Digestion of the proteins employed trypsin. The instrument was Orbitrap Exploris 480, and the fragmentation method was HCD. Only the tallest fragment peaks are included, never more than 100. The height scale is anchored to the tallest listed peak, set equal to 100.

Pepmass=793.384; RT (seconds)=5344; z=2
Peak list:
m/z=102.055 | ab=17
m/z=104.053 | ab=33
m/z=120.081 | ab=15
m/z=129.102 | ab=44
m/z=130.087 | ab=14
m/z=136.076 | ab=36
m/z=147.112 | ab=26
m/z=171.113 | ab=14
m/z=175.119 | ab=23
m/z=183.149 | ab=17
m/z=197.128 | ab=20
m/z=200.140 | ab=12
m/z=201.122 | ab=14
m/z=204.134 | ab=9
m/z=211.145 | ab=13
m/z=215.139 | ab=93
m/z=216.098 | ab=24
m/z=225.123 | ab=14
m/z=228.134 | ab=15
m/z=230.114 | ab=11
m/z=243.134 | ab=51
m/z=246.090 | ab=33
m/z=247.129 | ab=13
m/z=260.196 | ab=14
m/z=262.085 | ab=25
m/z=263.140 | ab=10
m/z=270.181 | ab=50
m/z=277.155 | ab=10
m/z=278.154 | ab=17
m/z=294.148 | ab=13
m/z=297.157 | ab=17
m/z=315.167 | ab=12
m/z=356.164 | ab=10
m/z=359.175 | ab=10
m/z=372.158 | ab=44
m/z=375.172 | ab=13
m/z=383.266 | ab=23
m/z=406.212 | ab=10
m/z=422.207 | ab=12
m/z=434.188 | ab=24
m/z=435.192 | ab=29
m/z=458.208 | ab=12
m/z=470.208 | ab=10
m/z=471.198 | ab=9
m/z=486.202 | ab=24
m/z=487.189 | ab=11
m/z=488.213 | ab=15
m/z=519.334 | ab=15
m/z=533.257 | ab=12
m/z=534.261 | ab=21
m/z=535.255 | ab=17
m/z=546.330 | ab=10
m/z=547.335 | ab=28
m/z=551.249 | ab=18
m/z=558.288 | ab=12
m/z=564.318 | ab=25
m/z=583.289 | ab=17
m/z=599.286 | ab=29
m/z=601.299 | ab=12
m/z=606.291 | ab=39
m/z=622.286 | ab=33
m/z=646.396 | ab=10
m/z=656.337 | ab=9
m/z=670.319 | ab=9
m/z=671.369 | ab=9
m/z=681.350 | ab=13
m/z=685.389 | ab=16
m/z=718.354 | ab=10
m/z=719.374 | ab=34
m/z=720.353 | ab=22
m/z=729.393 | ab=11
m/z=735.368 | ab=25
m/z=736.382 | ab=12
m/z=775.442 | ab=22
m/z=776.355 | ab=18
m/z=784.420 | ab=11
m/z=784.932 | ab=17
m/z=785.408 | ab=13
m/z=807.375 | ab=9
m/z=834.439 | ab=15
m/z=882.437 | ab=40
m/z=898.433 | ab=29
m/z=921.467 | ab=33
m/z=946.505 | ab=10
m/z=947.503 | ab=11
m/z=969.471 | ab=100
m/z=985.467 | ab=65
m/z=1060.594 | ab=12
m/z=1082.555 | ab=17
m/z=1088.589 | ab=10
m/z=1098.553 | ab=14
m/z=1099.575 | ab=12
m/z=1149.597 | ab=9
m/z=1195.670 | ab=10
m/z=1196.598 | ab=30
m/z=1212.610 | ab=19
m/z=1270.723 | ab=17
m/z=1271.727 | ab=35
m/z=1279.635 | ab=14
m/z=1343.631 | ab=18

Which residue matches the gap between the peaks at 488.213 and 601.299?
The two peaks differ by 113.086; this matches leucine or isoleucine (L/I), residue mass 113.084.

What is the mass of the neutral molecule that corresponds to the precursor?
The m/z less the proton mass (1.00728), all multiplied by 2, is 1584.753 Da.

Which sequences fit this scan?
EIMNLSYLAEQM[+15.9949]K
Confidence: 0.95
Next best: EIM[+15.9949]NLSYLAEQMK (prob. 0.05)

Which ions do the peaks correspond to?
m/z 102.055: a1
m/z 104.053: immonium M
m/z 129.102: y1-H2O
m/z 130.087: y1-NH3
m/z 136.076: immonium Y
m/z 147.112: y1
m/z 215.139: a2
m/z 225.123: b2-H2O
m/z 243.134: b2
m/z 294.148: y2
m/z 297.157: internal NLS-H2O
m/z 315.167: internal NLS
m/z 356.164: b3-H2O
m/z 359.175: internal IMN
m/z 422.207: y3
m/z 470.208: b4-H2O
m/z 488.213: b4
m/z 551.249: y4
m/z 558.288: y5-CH4SO
m/z 583.289: b5-H2O
m/z 601.299: b5
m/z 622.286: y5
m/z 670.319: b6-H2O
m/z 671.369: y6-CH4SO
m/z 720.353: y12-NH3 2+
m/z 735.368: y6
m/z 834.439: y7-CH4SO
m/z 898.433: y7
m/z 921.467: y8-CH4SO
m/z 985.467: y8
m/z 1098.553: y9
m/z 1279.635: y11-CH4SO
m/z 1343.631: y11

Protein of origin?
Outer membrane protein 40 (BILFYP9_04713, A0A6N2XH42, Bacteroides intestinalis), residues 310 to 322; it is shared, with other genes numbering 5.

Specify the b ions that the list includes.
b2, b4 and b5.